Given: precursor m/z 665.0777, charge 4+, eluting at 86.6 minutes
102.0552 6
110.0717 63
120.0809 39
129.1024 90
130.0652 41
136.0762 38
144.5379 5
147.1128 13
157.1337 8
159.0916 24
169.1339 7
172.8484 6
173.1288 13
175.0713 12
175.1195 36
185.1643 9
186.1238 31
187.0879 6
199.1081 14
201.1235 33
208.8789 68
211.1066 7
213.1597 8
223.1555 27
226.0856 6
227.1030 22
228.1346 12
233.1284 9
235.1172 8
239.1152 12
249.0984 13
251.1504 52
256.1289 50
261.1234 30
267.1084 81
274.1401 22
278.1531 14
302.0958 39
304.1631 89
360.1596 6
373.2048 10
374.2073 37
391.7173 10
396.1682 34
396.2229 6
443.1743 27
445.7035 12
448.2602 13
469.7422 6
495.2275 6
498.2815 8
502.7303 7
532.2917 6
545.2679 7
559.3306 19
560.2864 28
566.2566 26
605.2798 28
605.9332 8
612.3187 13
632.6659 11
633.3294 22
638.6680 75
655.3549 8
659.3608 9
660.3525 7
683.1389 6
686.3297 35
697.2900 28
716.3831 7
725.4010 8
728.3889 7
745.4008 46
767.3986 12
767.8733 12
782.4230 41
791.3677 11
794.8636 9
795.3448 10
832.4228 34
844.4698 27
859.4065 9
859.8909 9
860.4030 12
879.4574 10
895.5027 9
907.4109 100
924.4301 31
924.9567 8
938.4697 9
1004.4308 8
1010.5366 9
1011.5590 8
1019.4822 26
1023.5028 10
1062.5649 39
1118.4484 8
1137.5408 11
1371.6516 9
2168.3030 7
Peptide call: GKPYLWVPESEPHNVNIMFDER (99%)
PTMs: none; Chemical formula: C121H177N31O35S; Calculated monoisotopic mass: 2656.2744 Da; Error: +2.7 ppm; Share of listed intensity explained: 37%; Cleavages seen: 12 of 21; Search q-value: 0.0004; Observed mass: 2656.282 Da
Identified fragments: 102.0552 imm. E, 110.0717 imm. H, 120.0809 imm. F, 136.0762 imm. Y, 159.0916 imm. W, 175.1195 y_1, 186.1238 b_2, 304.1631 y_2, 373.2048 b_6++, 374.2073 PYL internal, 559.3306 b_5, 560.2864 PYLW internal, 566.2566 y_4, 605.2798 y_15+++, 659.3608 PYLWV internal, 686.3297 y_11++, 697.2900 y_5, 728.3889 b_6-NH3, 745.4008 b_6, 844.4698 b_7, 907.4109 y_15++, 924.4301 y_7, 1023.5028 y_8, 1137.5408 y_9, 1371.6516 y_11

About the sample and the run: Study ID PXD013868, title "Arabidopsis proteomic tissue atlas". Sample source (organism): Arabidopsis thaliana. Atlas of the proteome and phosphoproteome of 30 tissues of Arabidopsis thaliana Col-0, with protein complex profiling by size-exclusion chromatography in leaf, flower and root, and a seed protein chase experiment with cycloheximide or MG132 over 8 to 24 h. Each sample was deeply fractionated offline, so runs are fractions of samples. The protein sample was treated with trypsin for digestion. Mass spectrometer: Q Exactive HF. Fragmentation method: HCD.